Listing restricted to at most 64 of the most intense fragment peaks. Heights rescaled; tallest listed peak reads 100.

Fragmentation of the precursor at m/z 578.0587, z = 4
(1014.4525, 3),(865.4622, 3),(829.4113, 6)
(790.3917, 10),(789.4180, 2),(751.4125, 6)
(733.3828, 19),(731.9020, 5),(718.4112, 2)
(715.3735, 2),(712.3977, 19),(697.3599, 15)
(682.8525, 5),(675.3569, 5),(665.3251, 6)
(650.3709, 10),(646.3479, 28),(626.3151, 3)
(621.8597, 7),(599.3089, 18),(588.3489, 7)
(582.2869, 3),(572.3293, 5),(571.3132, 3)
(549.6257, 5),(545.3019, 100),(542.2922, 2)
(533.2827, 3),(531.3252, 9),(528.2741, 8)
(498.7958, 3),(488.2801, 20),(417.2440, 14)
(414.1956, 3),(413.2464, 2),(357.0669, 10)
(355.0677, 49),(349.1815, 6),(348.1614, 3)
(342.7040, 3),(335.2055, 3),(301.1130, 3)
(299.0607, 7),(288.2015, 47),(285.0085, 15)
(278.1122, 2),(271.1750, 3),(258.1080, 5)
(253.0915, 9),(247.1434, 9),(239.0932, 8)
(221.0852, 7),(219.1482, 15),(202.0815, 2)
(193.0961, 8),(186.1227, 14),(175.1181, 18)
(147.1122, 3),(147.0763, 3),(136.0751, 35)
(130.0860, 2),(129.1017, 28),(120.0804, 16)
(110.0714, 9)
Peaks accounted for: 175.1181 y1; 288.2015 y2; 417.2440 y3; 488.2801 y4; 545.3019 y5; 646.3479 y6; 733.3828 y7; 533.2827 y15+++; 413.2464 b4; 528.2741 b5; 599.3089 b6; 712.3977 b7; 498.7958 b10++; 572.3293 b11++; 621.8597 b12++; 650.3709 b13++; 731.9020 b14++; 271.1750 y2-NH3; 715.3735 y7-H2O; 829.4113 y8-H2O; 582.2869 b6-NH3; 751.4125 b8-H2O; 571.3132 a6; 186.1227 int(GK); 202.0815 int(NS); 219.1482 int(VF-CO); 247.1434 int(VF); 258.1080 int(GAE); 278.1122 int(YN); 301.1130 int(NDA); 414.1956 int(NDAI); 120.0804 Imm-F; 136.0751 Imm-Y
Top hit: IGKNDAIGKVFVGYNSTGAELR - near certain
Mods: none | Elemental formula: C102H165N29O32 | Calculated mass: 2308.2175 Da | Precursor error: -5.1 ppm | Cleavages seen: 16 of 21 | Protein: Synaptotagmin-1 (SYT1, P21579) | Location: 368-389 | Organism: Homo sapiens | Measured neutral mass: 2308.206 Da | Order not fixed by the main ion series: I1-N4, G8-V10

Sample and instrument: The sample was taken from Homo sapiens. enzyme=trypsin. Method used for fragmentation: HCD.